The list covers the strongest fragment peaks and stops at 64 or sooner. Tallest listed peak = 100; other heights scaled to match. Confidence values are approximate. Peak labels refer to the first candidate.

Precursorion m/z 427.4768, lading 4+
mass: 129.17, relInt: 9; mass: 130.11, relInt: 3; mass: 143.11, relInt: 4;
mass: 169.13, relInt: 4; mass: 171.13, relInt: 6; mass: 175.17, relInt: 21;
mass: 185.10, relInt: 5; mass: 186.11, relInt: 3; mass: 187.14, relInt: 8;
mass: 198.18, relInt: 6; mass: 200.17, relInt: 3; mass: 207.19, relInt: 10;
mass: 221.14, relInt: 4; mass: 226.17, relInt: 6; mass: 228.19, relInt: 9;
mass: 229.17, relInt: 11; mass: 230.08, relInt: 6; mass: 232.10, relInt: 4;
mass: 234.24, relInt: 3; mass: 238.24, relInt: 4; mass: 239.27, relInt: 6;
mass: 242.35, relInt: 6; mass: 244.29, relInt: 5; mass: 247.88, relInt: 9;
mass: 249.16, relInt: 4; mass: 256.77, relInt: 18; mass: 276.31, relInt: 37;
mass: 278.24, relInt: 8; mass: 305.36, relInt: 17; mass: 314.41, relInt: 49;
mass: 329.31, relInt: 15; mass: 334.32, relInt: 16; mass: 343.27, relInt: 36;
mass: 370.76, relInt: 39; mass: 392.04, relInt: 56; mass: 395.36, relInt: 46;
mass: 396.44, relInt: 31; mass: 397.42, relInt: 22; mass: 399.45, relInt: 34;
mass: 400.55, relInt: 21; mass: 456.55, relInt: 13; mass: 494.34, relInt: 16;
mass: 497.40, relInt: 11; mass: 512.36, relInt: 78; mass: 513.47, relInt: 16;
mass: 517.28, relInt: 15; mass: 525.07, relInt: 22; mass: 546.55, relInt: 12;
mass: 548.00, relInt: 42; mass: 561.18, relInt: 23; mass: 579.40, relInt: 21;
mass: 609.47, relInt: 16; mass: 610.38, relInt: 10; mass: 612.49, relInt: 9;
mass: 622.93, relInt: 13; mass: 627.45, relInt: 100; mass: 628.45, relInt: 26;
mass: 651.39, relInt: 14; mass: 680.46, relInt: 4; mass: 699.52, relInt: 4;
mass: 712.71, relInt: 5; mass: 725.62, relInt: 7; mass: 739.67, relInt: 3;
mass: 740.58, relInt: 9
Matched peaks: 129.17 = b_2+ | 175.17 = y_1+ | 229.17 = a_3+ | 239.27 = b_3-H2O+ | 276.31 = y_2+ | 494.34 = b_6-H2O+ or b_11++ | 512.36 = b_6+ | 513.47 = b_6+ 13C | 609.47 = b_7+
Possible sequences: {"GAQASPPPIAPYPSPTR": "45%"}
Measured neutral mass: 1705.878 Da

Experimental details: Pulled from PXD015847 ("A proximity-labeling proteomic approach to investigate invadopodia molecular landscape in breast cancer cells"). The sample material stems from Homo sapiens. BioID proximity biotinylation was used to map the in-cell neighbours of the invadopodia protein Tks5 in MDA-MB-231 breast cancer cells seeded on gelatin. Biotinylated proteins captured from cells expressing full-length Tks5-BirA*, PX-domain-deleted Tks5-BirA* (short form, not localized to invadopodia) or BirA* alone were compared by label-free quantification, with biological duplicates each injected three times. Conditions of this sample: strain: MDA-MB-231; material: cells; extract: avidin pulldown of biotinylated proteins. Cleaved with trypsin. The instrument in this experiment was LTQ Orbitrap Velos. Fragment tolerance: 0.5 m/z.